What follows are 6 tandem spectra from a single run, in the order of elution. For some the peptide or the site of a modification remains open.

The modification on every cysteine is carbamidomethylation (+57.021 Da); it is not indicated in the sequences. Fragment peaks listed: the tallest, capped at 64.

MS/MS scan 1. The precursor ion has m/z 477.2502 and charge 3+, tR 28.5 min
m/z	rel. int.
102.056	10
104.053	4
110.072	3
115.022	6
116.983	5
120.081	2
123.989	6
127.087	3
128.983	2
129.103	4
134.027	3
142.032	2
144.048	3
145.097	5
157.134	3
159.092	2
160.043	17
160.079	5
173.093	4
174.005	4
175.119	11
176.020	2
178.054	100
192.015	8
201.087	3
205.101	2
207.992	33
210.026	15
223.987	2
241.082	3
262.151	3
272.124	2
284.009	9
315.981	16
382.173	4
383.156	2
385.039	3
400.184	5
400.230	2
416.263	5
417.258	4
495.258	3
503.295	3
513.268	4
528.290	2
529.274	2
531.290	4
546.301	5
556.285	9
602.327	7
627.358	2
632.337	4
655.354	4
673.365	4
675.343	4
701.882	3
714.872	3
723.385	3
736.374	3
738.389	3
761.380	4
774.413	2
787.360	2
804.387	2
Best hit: QAAEILEEEAK(+43.01)R
ID confidence: 40%
Alternatives: other - 60%
Matched peaks: immonium E (102.056), y1 (175.119), b4-H2O (382.173), b4-NH3 (383.156), b4 (400.184), y3-NH3 (400.230), y3 (417.258), b5-H2O (495.258), b5 (513.268), y4-H2O (528.290), y4-NH3 (529.274), y4 (546.301), y5 (675.343), y6-NH3 (787.360), y6 (804.387)

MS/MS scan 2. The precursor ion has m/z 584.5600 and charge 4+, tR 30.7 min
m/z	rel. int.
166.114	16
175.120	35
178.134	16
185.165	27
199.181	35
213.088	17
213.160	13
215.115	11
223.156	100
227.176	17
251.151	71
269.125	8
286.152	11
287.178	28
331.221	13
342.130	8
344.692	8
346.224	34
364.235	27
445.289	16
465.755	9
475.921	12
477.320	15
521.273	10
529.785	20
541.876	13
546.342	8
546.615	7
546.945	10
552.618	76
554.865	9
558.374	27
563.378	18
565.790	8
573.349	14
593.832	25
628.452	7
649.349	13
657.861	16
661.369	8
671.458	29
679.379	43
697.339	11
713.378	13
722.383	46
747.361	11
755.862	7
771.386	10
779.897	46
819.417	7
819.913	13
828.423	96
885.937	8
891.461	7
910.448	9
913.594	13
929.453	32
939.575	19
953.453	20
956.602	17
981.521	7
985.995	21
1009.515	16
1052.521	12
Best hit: HIILSDPDEQKQLEDIERR via the M+1 peak
ID confidence: 99%
Matched peaks: y2^2+ (166.114), y1 (175.120), II-CO internal (199.181), DP internal (213.088), a2 (223.156), II internal (227.176), b2 (251.151), ER internal (286.152), y4^2+ (287.178), y2 (331.221), PDE internal (342.130), y5^2+ (344.692), b3-H2O (346.224), b3 (364.235), y7^2+ (465.755), b4 (477.320), y8-NH3^2+ (521.273), y8^2+ (529.785), b5-H2O (546.342), y13^3+ (552.618), y4 (573.349), y9^2+ (593.832), y10-NH3^2+ (649.349), y10^2+ (657.861), b6-H2O (661.369), b6 (679.379), y11-H2O^2+ (713.378), y11^2+ (722.383), y12-NH3^2+ (771.386), y12^2+ (779.897), y13-H2O^2+ (819.417), y13-NH3^2+ (819.913), y13^2+ (828.423), y14^2+ (885.937), b8 (891.461), y15^2+ (929.453), y16^2+ (985.995)

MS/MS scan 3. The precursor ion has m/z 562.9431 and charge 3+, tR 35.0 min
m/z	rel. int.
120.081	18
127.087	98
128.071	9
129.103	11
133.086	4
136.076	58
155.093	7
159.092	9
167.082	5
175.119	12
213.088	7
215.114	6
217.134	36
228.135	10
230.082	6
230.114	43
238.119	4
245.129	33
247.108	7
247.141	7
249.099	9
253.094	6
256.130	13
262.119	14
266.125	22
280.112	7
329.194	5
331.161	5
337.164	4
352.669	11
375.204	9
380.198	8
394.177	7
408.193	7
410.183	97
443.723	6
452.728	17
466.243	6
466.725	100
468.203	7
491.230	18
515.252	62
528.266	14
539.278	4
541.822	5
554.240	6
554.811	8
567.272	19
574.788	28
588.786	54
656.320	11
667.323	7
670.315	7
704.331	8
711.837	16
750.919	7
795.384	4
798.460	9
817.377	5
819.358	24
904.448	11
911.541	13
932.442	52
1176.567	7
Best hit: HQAMVHDLPFYTK(+43.01)G
ID confidence: 90%
Matched peaks: immonium F (120.081), immonium Y (136.076), PF-CO internal (217.134), y2-NH3 (230.114), PF internal (245.129), y2 (247.141), b2-NH3 (249.099), HD internal (253.094), y4^2+ (256.130), b2 (266.125), y3-NH3 (331.161), b3 (337.164), b6^2+ (352.669), PFY internal (408.193), b7^2+ (410.183), b8^2+ (466.725), b4 (468.203), b9^2+ (515.252), a5 (539.278), b5 (567.272), b10^2+ (588.786), y11-NH3^2+ (667.323), b11^2+ (670.315), b6 (704.331), b12-H2O^2+ (711.837), b7 (819.358), a8 (904.448), b8 (932.442), b10 (1176.567)

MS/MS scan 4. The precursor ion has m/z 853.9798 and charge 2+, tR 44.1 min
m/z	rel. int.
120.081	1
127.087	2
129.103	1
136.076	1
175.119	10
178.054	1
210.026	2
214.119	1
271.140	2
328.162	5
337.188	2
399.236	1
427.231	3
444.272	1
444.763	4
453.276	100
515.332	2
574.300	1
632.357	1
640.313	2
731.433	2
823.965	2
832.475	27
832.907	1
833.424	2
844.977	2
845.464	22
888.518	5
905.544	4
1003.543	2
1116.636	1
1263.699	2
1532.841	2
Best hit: (+43.01)-GLGGVFLDPHRGAIVR
ID confidence: 90%
Matched peaks: immonium F (120.081), y1 (175.119), b2 (214.119), b3 (271.140), b4 (328.162), a5 (399.236), b5 (427.231), y8-NH3^2+ (444.763), y8^2+ (453.276), y5 (515.332), b6 (574.300), y11-NH3^2+ (632.357), precursor-H2O^2+ (844.977), precursor-NH3^2+ (845.464), y8-NH3 (888.518), y8 (905.544), y9-NH3 (1003.543), y10-NH3 (1116.636), y11-NH3 (1263.699), b15 (1532.841)

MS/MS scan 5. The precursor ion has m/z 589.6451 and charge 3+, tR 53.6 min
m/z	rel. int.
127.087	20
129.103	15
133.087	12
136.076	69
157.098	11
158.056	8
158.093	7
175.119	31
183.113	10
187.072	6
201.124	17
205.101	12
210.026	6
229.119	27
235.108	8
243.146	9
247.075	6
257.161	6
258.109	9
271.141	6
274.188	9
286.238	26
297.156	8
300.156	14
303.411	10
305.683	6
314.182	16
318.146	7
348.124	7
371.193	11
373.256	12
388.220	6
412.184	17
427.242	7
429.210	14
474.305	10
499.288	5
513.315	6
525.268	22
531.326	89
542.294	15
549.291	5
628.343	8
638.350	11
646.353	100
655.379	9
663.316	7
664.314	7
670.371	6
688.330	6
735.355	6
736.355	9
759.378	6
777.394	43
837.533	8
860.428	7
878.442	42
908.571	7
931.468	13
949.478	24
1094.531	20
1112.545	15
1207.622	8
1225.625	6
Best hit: IDAAK(+43.01)IYATMDGTVVR
ID confidence: 90%
Matched peaks: immonium Y (136.076), y1-NH3 (158.093), y1 (175.119), DA internal (187.072), a2 (201.124), b2 (229.119), YA internal (235.108), AK(+43.01) internal (243.146), MD internal (247.075), y2-NH3 (257.161), DAA internal (258.109), y2 (274.188), b3 (300.156), AAK(+43.01) internal (314.182), TMD internal (348.124), b4 (371.193), y3 (373.256), DAAK(+43.01) internal (429.210), y4 (474.305), y5-H2O (513.315), b5-NH3 (525.268), y5 (531.326), b5 (542.294), y6-H2O (628.343), b6-NH3 (638.350), y6 (646.353), b6 (655.379), y7-H2O (759.378), y7 (777.394), y8-H2O (860.428), y8 (878.442), y9-H2O (931.468), y9 (949.478), y10-H2O (1094.531), y10 (1112.545), y11-H2O (1207.622), y11 (1225.625)

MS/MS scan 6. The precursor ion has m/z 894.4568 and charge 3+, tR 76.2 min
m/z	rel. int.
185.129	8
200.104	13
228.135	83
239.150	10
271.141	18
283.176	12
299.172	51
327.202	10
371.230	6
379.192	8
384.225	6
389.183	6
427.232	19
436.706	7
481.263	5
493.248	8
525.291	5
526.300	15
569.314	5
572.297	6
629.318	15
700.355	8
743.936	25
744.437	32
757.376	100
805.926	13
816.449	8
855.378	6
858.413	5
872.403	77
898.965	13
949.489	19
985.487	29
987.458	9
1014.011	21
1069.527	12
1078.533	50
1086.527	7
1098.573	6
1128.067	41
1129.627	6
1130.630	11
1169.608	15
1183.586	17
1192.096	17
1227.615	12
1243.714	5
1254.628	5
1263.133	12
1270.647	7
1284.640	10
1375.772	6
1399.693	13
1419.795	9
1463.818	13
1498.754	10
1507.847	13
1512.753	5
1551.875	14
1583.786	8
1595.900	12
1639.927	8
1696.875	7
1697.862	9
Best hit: LAAQVE(+43.99)ETWGRIDALINGAGPYHR
ID confidence: 20%
Alternatives: LAAQVEE(+43.99)TWGRIDALINGAGPYHR - 20%; other - 60%
The fragments leave the site open.
Matched peaks for the leading candidate: b2 (185.129), y7^2+ (379.192), b4 (384.225), y4 (572.297), y5 (629.318), y6 (700.355), y7 (757.376), y23^2+ (1284.640), b15 (1697.862)

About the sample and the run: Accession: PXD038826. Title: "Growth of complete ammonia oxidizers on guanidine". Sampled organism(s): Candidatus Nitrospira inopinata. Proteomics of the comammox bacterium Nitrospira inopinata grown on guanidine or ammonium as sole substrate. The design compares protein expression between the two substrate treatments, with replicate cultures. The proteins had been digested by trypsin. The fragmentation method was HCD, and the measurements were made on Q Exactive HF.